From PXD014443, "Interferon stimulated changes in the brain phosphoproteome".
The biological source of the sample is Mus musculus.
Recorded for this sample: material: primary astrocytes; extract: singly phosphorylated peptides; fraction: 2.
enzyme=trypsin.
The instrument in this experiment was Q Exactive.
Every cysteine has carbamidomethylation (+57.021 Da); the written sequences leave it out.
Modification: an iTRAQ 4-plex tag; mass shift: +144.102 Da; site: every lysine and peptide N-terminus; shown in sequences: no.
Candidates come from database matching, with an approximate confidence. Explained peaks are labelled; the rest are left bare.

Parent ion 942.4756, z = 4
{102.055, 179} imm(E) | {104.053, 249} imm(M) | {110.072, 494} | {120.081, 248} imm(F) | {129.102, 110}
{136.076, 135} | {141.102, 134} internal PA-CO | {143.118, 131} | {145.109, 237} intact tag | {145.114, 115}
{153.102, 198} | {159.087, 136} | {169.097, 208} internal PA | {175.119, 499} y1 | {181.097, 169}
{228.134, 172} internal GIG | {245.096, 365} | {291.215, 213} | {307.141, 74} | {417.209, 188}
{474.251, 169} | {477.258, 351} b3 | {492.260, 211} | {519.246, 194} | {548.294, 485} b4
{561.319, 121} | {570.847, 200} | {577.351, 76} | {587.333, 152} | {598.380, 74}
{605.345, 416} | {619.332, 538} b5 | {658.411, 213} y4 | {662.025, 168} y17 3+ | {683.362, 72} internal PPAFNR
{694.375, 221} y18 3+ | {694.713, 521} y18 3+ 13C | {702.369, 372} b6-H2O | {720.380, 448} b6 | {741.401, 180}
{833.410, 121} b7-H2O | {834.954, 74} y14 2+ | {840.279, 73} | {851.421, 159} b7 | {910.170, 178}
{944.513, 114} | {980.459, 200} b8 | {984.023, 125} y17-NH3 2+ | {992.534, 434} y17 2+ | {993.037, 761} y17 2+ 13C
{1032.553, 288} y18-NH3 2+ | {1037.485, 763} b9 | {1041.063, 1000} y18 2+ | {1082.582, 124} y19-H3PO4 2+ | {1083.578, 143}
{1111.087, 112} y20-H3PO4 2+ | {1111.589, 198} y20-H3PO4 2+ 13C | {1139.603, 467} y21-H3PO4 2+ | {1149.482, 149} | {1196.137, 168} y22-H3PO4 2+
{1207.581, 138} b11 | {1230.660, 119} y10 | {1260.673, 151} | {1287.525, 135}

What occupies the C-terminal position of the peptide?
It is arginine (R).

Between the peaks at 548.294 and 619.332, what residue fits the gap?
Gap 71.038: alanine (A), residue mass 71.037.

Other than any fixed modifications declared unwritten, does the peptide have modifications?
Yes. Mods: phosphorylation on T16.

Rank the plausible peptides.
1. FGQAATMEGIGAIGGT[Phospho]PPAFNRPAPGAEFAPNKR (confidence 0.99)

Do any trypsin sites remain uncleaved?
Total missed: 1 (after K33).